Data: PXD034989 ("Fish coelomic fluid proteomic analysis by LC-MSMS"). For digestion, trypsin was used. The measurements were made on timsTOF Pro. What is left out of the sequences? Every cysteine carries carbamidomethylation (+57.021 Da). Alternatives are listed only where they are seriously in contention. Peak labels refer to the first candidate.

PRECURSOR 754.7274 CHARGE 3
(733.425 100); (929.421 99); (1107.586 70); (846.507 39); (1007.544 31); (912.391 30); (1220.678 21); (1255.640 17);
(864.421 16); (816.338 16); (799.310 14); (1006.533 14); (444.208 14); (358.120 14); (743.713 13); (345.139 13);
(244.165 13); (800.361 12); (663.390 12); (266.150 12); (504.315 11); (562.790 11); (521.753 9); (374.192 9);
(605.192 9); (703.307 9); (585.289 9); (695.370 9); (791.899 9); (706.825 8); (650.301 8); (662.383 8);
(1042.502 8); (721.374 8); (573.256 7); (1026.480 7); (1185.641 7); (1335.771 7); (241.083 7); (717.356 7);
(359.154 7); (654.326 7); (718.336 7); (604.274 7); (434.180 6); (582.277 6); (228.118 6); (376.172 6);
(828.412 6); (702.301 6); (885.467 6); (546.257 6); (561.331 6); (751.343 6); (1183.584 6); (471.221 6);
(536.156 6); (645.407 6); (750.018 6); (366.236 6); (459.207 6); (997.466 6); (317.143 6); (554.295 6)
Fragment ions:
- 244.165: y2
- 317.143: a3
- 345.139: b3
- 444.208: b4
- 459.207: internal TEVE
- 504.315: y4
- 554.295: y10++
- 561.331: y5
- 573.256: b5
- 662.383: y6
- 702.301: b6
- 733.425: y7
- 799.310: b7-NH3
- 816.338: b7
- 846.507: y8
- 912.391: b8-NH3
- 929.421: b8
- 1006.533: y9
- 1042.502: b9
- 1107.586: y10
- 1220.678: y11
Best candidate: NTEVEENILLTCLATGFLPK - secure, 99%
Calculated monoisotopic mass: 2261.1613 Da | Precursor mass error: -0.4 ppm | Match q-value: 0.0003 | Order not shown by the fragments: N1-E3, F17-L18, P19-K20